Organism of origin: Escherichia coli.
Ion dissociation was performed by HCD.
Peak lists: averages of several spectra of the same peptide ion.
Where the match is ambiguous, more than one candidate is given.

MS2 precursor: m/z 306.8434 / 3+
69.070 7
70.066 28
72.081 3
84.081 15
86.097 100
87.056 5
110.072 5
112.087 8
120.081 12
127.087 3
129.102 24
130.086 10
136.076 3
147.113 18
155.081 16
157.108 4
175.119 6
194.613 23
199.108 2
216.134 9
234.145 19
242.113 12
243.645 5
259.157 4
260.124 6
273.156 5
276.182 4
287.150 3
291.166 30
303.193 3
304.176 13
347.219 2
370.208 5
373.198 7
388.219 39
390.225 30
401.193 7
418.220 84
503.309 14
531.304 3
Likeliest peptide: RFNIPGSK
Match probability: 0.99
Alternative assignments: none close
Mods: none | Chemical formula: C41H67N13O11 | Calculated mass: 917.5083 Da | Backbone bonds with an ion: 6 of 7 | From protein: Large ribosomal subunit protein bL31 (rpmE, P0A7M9) | Protein positions: 63-70 | Taxon: Escherichia coli | Order taken from the database: R1-F2
Peak assignments:
y(1)	147.113
y(2)	234.145
y(3)	291.166
y(4)	388.219
y(4)++	194.613
b(2)	304.176
b(3)	418.220
b(4)	531.304
y(1)-H2O	129.102
y(1)-NH3	130.086
y(2)-H2O	216.134
y(3)-H2O	273.156
y(4)-H2O	370.208
y(7)-NH3++	373.198
b(2)-NH3	287.150
b(3)-NH3	401.193
a(2)	276.182
a(3)	390.225
a(4)	503.309
PG-CO internal	127.087
PG internal	155.081
PGS internal	242.113
immonium P	70.066
immonium K-NH3	84.081
immonium L/I	86.097
immonium N	87.056
immonium R-NH3	112.087
immonium F	120.081